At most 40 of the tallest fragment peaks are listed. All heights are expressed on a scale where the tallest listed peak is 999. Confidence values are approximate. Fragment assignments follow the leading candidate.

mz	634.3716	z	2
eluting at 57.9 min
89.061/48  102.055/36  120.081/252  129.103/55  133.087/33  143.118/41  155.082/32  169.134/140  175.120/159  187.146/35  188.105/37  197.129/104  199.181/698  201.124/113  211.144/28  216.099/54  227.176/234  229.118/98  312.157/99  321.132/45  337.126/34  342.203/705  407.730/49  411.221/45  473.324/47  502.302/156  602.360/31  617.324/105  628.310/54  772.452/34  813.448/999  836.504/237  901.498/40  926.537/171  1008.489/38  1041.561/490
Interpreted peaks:
| m/z | ion |
|---|---|
| 175.120 | y1 |
| 502.302 | y4 |
| 617.324 | y5 |
| 813.448 | y7 |
| 926.537 | y8 |
| 1041.561 | y9 |
| 227.176 | b2 |
| 342.203 | b3 |
| 199.181 | a2 |
| 169.134 | PV-CO internal |
| 197.129 | PV internal |
| 201.124 | ID-CO internal |
| 211.144 | LP internal |
| 229.118 | ID internal |
| 312.157 | PVD internal |
| 102.055 | E immonium |
Rank 1: LIDLPVDVVER
Reliability: almost certain
Other contenders: none close
Mods: none | Molecular formula: C57H98N14O18 | Calculated mass: 1266.7184 Da | Precursor mass error: +8.1 ppm | Backbone bonds with an ion: 6 of 10

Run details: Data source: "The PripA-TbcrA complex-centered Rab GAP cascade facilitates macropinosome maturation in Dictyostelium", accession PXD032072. Organism of origin: Dictyostelium discoideum. Protein digestion was performed with trypsin. MS instrument: Q Exactive | fragmentation: HCD.